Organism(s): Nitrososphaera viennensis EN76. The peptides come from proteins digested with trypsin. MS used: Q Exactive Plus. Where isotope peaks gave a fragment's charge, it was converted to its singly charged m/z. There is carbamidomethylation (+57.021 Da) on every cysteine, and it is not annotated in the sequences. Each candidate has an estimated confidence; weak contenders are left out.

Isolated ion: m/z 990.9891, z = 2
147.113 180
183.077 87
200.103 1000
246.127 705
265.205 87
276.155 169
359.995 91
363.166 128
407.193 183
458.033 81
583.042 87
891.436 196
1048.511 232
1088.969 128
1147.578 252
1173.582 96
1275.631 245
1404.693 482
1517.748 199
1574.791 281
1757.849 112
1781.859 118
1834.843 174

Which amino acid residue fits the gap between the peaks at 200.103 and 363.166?
The gap amounts to 163.063; the matching residue is tyrosine (Y) at residue mass 163.063.

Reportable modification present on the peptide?
No, none.

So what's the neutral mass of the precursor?
Subtract 1.00728 from the m/z and multiply the result by 2: 1979.964 Da.

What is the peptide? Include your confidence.
1. AQYTLEQVVARAEDMEK (99%)

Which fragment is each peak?
y1	147.113
y2	276.155
y3	407.193
y9	1048.511
y10	1147.578
y11	1275.631
y12	1404.693
y13	1517.748
y15	1781.859
y15^2+	891.436
b2	200.103
b3	363.166
b14	1574.791
b16	1834.843
b2-17	183.077

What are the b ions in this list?
b2, b3, b14 and b16.

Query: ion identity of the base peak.
m/z 200.103 is b2: the first 2 residues (AQ), charge 1+.

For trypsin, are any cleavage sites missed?
1 altogether: after R11.

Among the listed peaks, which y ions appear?
y1, y2, y3, y9, y10, y11, y12, y13 and y15.